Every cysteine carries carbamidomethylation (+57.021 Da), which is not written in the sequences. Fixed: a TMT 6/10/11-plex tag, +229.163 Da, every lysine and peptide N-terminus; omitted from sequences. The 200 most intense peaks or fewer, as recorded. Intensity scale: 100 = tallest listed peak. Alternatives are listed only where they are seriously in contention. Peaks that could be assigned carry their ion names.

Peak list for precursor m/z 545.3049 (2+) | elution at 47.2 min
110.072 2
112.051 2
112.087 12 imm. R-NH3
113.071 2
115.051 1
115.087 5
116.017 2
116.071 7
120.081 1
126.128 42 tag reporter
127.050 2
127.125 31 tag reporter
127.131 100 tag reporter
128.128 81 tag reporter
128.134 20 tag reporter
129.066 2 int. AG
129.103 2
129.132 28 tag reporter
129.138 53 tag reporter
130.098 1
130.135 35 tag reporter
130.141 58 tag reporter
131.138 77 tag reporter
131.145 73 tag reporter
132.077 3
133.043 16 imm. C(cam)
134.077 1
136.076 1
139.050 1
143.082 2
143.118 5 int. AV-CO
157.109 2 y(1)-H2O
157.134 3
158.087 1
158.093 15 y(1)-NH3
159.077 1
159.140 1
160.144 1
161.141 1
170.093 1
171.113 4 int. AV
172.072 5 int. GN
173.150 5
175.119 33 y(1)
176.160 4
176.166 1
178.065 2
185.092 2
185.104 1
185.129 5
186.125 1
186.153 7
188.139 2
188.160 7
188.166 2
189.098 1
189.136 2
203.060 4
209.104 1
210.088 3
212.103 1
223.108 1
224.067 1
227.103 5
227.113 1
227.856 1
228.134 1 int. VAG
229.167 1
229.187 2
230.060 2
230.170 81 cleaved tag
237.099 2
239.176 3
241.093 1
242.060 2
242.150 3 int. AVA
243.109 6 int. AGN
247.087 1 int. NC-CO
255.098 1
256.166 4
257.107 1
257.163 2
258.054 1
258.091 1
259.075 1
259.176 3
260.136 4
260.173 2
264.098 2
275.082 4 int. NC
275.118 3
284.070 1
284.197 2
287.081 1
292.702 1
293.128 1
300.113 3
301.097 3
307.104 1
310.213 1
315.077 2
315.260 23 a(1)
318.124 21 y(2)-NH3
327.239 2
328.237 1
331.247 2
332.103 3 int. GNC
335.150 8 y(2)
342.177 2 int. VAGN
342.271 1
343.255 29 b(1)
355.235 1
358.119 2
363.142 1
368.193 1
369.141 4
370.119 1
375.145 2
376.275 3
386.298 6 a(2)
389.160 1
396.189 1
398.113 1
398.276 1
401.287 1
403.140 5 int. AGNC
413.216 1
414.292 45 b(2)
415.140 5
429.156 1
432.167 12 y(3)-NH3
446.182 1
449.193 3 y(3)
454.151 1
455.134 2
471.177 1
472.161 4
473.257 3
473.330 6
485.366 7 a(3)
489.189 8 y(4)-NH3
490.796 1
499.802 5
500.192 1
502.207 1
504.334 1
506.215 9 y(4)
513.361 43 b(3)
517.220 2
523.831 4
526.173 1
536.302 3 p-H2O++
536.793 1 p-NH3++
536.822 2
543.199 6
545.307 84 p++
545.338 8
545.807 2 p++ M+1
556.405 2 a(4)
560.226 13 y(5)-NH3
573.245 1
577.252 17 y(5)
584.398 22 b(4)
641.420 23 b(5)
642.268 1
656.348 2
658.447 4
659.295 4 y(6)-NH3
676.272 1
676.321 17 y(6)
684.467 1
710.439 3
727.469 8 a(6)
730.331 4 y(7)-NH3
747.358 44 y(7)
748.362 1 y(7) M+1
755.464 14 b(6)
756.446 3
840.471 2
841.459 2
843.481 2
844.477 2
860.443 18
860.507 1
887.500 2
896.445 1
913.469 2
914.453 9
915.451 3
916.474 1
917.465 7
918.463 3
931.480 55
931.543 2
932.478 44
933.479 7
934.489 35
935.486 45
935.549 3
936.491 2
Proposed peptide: LAVAGNCR
Match confidence: 0.99
Mods: only the fixed ones
Theoretical neutral mass: 1088.5964 Da
Precursor mass error: -1.0 ppm
Matched intensity: 71%
Backbone bonds with an ion: 7 of 7
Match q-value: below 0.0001
Order not shown by the fragments: none

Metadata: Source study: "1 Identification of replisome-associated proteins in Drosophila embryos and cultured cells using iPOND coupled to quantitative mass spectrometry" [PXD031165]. This sample is of Drosophila melanogaster origin. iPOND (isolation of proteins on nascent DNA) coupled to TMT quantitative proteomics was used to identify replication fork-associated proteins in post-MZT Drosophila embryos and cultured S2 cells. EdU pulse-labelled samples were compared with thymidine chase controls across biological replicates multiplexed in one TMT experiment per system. Sample conditions: extract: iPOND streptavidin pull-down of EdU-labelled nascent chromatin; multiplexed conditions: EdU pulse and thymidine chase replicates. Proteolytic enzyme: trypsin. Acquired with HCD fragmentation.